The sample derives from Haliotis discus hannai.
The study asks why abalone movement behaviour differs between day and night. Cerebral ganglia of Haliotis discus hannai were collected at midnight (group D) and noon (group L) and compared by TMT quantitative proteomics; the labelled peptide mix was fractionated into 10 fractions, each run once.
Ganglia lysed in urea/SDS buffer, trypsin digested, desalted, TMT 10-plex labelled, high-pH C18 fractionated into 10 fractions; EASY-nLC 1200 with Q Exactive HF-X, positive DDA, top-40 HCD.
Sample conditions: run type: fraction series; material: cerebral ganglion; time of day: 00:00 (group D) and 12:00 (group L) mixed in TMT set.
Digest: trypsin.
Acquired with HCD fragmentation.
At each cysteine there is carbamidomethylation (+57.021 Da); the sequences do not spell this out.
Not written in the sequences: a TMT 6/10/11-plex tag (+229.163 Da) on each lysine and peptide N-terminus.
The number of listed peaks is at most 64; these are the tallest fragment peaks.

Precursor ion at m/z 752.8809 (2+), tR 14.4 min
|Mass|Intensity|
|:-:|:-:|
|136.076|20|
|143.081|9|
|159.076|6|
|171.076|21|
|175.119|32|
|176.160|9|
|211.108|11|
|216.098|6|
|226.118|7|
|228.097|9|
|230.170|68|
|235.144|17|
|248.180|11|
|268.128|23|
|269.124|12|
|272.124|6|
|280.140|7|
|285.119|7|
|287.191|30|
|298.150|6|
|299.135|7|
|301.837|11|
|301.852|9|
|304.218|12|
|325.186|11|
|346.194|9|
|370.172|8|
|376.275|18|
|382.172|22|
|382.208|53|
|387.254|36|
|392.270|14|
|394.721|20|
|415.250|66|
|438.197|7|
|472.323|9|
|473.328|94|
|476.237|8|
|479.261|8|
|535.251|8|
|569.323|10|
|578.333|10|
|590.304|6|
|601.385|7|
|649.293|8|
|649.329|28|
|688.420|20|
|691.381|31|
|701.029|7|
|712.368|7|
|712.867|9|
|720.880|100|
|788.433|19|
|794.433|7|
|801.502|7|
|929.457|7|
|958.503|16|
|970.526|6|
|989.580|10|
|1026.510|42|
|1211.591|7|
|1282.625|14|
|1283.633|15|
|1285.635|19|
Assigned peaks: 175.119: y1 +R, 287.191: b1 +G, 415.250: b2 +Q, 569.323: b4 +PG, 794.433: b6 +PQ, 590.304: y5-CH4SO, 929.457: y9-CH4SO, 1026.510: y10-CH4SO, 387.254: a2, 720.880: prec-CH4SO++, 230.170: whole tag
Interpretation: GQPGPQGFQGM[Oxidation]R
Certainty: 60%
Also possible: anything else [40%]